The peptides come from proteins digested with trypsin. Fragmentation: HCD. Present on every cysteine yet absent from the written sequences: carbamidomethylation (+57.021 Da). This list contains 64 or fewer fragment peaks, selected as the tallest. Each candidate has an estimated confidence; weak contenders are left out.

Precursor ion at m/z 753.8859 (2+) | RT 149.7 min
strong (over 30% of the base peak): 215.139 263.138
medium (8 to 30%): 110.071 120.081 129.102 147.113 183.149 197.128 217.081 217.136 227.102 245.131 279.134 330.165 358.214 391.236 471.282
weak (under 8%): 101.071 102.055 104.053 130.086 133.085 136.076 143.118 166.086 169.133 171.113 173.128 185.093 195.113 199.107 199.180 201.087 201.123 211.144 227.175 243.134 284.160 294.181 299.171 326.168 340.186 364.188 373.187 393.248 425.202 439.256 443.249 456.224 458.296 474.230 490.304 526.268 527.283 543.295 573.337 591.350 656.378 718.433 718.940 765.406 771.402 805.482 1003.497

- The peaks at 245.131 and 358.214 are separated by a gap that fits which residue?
  The peaks are 113.083 apart, matching leucine or isoleucine (L/I) with residue mass 113.084.

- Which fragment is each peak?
  y1 +F at 166.086, y2 +P at 263.138, y3 +T at 364.188, b2 +ML at 245.131, b3 +L at 358.214, b5 +AN at 543.295, b6 +I at 656.378, b7 +D at 771.402, y5-18 at 474.230, b5-17 at 526.268, a2 at 217.136, internal LAN at 299.171, internal IDP at 326.168, internal PFGA at 373.187, imm. M at 104.053, imm. F at 120.081

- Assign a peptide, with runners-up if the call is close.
  #1 MLLANIDPFGATPF	99%

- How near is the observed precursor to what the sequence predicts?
  Taking 753.8867 as the calculated m/z, the error equals -1.1 ppm.

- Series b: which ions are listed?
  b2, b3, b5, b6 and b7.

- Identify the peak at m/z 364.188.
  The ion observed at m/z 364.188 is y3. It represents the last 3 residues (TPF), charge 1+.